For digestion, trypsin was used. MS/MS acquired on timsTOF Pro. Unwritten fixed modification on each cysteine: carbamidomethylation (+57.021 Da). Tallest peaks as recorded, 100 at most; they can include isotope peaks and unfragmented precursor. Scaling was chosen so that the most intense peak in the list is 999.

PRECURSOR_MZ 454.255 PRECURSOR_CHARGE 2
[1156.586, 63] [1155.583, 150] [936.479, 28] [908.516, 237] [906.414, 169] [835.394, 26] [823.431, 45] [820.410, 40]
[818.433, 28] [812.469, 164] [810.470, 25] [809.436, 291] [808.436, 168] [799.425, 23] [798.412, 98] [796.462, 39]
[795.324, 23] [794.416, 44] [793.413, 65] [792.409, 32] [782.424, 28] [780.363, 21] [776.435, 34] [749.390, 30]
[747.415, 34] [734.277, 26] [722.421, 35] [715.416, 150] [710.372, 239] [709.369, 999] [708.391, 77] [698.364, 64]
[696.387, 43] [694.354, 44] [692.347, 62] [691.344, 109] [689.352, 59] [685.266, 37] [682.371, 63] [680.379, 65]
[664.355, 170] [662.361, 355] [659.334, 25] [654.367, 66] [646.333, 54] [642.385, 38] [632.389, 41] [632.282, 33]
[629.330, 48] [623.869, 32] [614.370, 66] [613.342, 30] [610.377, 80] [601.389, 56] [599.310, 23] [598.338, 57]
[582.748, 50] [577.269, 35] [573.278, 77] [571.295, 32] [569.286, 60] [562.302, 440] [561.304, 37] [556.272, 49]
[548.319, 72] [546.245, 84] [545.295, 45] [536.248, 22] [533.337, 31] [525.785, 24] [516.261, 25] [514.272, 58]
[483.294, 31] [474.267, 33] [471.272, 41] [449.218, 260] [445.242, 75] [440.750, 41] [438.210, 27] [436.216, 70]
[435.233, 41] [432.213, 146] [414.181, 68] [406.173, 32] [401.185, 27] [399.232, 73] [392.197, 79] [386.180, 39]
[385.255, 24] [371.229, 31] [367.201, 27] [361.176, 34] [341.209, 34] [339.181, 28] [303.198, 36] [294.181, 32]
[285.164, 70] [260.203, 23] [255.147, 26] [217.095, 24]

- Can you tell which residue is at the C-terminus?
  Lysine, K.

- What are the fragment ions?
  709.369 -> y6, 562.302 -> y5, 449.218 -> y4, 710.372 -> y6+i, 808.436 -> y7, 392.197 -> y3

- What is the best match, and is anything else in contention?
  VVFLGNMK, probability 99%
Probably mixed in: VFNLYPR, 2+, precursor 454.75. Ions: 435.233 -> y3, 548.319 -> y4, 662.361 -> y5, 809.436 -> y6